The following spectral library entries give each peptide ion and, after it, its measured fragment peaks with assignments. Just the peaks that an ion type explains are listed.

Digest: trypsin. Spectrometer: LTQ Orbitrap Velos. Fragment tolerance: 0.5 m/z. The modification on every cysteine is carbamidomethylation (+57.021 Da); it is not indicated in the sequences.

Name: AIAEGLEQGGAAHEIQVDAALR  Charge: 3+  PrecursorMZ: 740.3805
644.42   10 = y6
647.57   9 = y12(2+)
679.25   100 = y20(3+)
684.42   9 = b7
704.54   32 = y14(2+)
768.56   17 = y15(2+)
772.41   16 = y7
788.65   10 = b16(2+)
833.07   40 = y16(2+)
889.58   10 = y17(2+)
918.09   57 = y18(2+)
982.65   29 = y19(2+)
1018.09   90 = y20(2+)
Confidence: 0.99